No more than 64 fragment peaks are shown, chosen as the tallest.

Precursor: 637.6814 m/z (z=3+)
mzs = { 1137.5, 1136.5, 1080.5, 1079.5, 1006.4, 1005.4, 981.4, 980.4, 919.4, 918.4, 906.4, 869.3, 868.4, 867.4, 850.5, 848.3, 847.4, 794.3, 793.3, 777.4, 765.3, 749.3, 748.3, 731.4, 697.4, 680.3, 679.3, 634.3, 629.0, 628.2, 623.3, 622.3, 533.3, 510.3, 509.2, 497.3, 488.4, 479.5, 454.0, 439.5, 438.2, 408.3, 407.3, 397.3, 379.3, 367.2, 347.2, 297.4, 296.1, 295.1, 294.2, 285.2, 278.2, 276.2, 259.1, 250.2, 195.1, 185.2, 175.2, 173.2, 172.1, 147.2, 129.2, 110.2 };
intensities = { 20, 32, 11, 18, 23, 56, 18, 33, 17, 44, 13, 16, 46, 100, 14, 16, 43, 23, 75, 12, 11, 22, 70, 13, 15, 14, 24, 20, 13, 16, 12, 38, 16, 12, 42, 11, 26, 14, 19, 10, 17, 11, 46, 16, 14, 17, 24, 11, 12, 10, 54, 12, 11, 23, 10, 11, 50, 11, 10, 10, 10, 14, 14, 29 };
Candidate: SAHAAAIGNLSAVNTSVSIK
ID confidence: 0.99
Close rivals: none in contention
Formula: C81H139N25O28
Monoisotopic mass: 1910.0221 Da
Mass error: +0.1 ppm
Explained intensity: 49%
Bonds covered: 15 of 19
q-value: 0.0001
Source protein: Paired amphipathic helix protein Sin3a (Sin3A, A0A0B4K765)
Protein positions: 708-727
Protein's organism: Drosophila melanogaster
Measured neutral mass: 1910.022 Da
Order not shown by the fragments: S1-H3, S16-V17, S18-I19
Fragment matches: 147.2 (y1), 296.1 (b3), 347.2 (y3), 367.2 (b4), 397.3 (b9++), 438.2 (b5), 454.0 (b10++), 497.3 (b11++), 509.2 (b6), 510.3 (b6 isotope), 533.3 (y5), 622.3 (b7), 623.3 (b7 isotope), 634.3 (y6), 679.3 (b8), 680.3 (b8 isotope), 731.4 (y7-NH3), 748.3 (y7), 749.3 (y7 isotope), 765.3 (a9), 793.3 (b9), 794.3 (b9 isotope), 847.4 (y8), 848.3 (y8 isotope), 906.4 (b10), 918.4 (y9), 919.4 (y9 isotope), 1005.4 (y10), 1006.4 (y10 isotope)

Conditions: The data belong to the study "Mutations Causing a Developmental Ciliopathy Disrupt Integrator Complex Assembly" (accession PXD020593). The study covers Drosophila melanogaster and Homo sapiens. The sample: strain: S2. The digestion used trypsin. Instrument | Orbitrap Fusion. Fragment masses are of low resolution, good to about 0.5 m/z.